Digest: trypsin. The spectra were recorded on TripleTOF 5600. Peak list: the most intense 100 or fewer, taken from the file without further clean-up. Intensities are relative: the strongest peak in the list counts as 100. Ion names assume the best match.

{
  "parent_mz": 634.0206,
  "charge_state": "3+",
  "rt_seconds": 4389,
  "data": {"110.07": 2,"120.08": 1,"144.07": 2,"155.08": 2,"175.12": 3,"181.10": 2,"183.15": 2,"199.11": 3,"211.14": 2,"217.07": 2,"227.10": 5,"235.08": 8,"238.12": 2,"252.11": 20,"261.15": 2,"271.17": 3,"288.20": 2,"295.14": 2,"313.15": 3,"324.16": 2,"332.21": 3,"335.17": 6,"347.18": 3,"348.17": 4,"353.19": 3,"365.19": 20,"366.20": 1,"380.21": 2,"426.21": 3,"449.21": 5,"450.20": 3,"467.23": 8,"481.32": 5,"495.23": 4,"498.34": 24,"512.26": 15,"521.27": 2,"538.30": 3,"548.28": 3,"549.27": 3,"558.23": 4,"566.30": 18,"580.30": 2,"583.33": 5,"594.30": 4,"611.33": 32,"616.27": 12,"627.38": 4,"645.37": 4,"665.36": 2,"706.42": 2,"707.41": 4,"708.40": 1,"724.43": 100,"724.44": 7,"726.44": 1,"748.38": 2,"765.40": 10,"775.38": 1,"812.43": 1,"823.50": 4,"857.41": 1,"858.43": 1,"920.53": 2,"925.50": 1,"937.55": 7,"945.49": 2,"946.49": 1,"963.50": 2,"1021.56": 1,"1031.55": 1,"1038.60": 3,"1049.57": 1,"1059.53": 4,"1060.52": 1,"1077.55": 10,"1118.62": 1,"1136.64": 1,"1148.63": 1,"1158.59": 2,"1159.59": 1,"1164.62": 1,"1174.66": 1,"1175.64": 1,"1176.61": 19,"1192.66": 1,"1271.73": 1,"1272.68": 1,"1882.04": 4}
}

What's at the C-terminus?
Residue: arginine (R).

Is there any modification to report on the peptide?
No, none.

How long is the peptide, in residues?
17 residues long.

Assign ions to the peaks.
110.07 -> immonium H; 120.08 -> immonium F; 155.08 -> PG internal; 175.12 -> y1; 181.10 -> PT-H2O internal; 183.15 -> PI-CO internal; 199.11 -> PT internal; 211.14 -> PI internal; 227.10 -> PE internal; 235.08 -> b2-NH3; 252.11 -> b2; 271.17 -> y2-NH3; 288.20 -> y2; 295.14 -> PTN-H2O internal; 313.15 -> PTN internal; 324.16 -> PEP internal; 347.18 -> b3-H2O; 348.17 -> b3-NH3; 365.19 -> b3; 366.20 -> b3 isotope; 467.23 -> PGPTN internal; 481.32 -> y4-NH3; 495.23 -> b4-NH3; 498.34 -> y4; 512.26 -> b4; 566.30 -> PGPTNV internal; 580.30 -> b11-NH3^2+; 583.33 -> a5; 594.30 -> b5-NH3; 611.33 -> b5; 627.38 -> y5; 645.37 -> y12^2+; 706.42 -> y6-H2O; 707.41 -> y6-NH3; 724.43 -> y6; 748.38 -> b7-NH3; 765.40 -> b7; 823.50 -> y7; 920.53 -> y8-NH3; 937.55 -> y8; 945.49 -> b9-H2O; 946.49 -> b9-H2O isotope; 963.50 -> b9; 1021.56 -> y9-NH3; 1038.60 -> y9; 1059.53 -> b10-H2O; 1060.52 -> b10-NH3; 1077.55 -> b10; 1118.62 -> y10-NH3; 1148.63 -> a11; 1174.66 -> y11-H2O; 1175.64 -> y11-NH3; 1176.61 -> b11; 1192.66 -> y11; 1272.68 -> y12-NH3

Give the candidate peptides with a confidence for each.
- NHLFVPGPTNVPEPILR, 0.99